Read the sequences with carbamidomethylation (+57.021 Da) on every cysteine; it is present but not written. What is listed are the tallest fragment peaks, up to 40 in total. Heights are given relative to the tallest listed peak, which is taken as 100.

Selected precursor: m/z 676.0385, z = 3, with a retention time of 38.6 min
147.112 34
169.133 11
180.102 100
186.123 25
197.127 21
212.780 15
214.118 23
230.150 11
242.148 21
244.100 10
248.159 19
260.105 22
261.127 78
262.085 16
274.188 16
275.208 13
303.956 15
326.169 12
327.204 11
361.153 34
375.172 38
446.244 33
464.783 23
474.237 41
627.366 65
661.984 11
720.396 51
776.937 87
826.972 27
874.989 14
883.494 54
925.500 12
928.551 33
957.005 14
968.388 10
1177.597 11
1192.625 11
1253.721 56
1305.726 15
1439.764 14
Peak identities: 147.112 y1, 248.159 y2, 928.551 y8, 464.783 y8(2+), 1253.721 y11, 627.366 y11(2+), 1439.764 y13, 720.396 y13(2+), 776.937 y14(2+), 883.494 y16(2+), 957.005 y17(2+), 261.127 b2, 375.172 b3, 474.237 b4, 230.150 y2-H2O, 874.989 y16-NH3(2+), 197.127 b2-CH4SO, 446.244 a4, 186.123 internal NV-CO, 214.118 internal NV, 262.085 internal M[Oxidation]N, 326.169 internal PID, 327.204 internal NVI, 361.153 internal M[Oxidation]NV
Leading candidate: IM[Oxidation]NVIGEPIDERGPIKTK
Reliability: 99%
Close rivals: none in contention
Elemental formula: C88H152N24O28S
Bonds covered: 9 of 17
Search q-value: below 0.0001
Neutral mass: 2025.094 Da
Residues whose order the peaks leave open: G6-E7, P8-D10, E11-K16

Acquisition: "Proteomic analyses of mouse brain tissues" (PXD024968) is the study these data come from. The sample originates from Mus musculus. The digesting enzyme was trypsin. Tandem mass spectra were obtained on Q Exactive HF by means of HCD fragmentation.